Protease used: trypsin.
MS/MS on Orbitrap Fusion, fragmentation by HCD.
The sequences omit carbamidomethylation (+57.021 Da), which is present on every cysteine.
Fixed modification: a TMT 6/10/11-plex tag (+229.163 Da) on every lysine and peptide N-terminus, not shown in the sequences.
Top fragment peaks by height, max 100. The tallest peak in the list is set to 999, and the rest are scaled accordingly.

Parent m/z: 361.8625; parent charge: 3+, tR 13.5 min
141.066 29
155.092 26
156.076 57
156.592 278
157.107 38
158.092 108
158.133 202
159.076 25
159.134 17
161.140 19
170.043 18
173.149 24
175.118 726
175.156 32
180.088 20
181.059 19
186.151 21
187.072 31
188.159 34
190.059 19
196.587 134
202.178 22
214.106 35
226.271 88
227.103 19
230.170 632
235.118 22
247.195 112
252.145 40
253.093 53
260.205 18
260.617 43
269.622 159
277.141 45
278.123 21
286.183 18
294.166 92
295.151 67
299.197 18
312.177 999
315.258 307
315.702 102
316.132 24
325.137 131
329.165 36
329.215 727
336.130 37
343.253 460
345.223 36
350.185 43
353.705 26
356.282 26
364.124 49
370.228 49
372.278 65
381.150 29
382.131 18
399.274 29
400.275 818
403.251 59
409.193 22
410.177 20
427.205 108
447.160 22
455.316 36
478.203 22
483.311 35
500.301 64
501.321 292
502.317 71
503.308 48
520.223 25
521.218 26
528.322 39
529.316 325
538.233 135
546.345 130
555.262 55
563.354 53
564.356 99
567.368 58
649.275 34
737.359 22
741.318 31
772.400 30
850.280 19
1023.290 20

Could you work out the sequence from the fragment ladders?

The precursor m/z of 361.8625 at charge 3+ translates to a neutral mass of 1082.566 Da.

y-ion series, C-terminus onward, starting at 19.018 (water plus a proton):
y1 175.118: +156.100 = R
y2 312.177: +137.059 = H
y3 427.205: +115.028 = D
y4 555.262: +128.057 = Q
y6 741.318: +186.056 = possibly A + D, or E + G
From the end of the y ladder to the whole peptide (MH+): 342.25 = L/I with the terminal +229.16

b series read N-terminus first; origin at a proton (1.007):
b1 343.253: +342.246 = L/I with the terminal +229.16
b2 400.275: +57.022 = G
b3 529.316: +129.041 = E
b5 772.400: +243.084 = possibly D + Q, or E + N, or G + W
End of the b ladder to MH+ - H2O: 293.16 = possibly H + R

The matched peptide is IGEQDHR, calculated mass 1082.567 Da. The ladders do not distinguish L from I.

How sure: secure, 99%
Annotation: y2++ (156.592) | y1-H2O (157.107) | y1-NH3 (158.092) | internal GE-CO (159.076) | y1 (175.118) | internal GE (187.072) | y3++ (214.106) | whole tag (230.170) | internal DH (253.093) | y4-NH3++ (269.622) | y2-H2O (294.166) | y2-NH3 (295.151) | y2 (312.177) | a1 (315.258) | b1 (343.253) | a2 (372.278) | internal QDH (381.150) | b2 (400.275) | y3-H2O (409.193) | y3-NH3 (410.177) | y3 (427.205) | a3 (501.321) | b3 (529.316) | y4-NH3 (538.233) | y4 (555.262) | y6 (741.318) | b5 (772.400)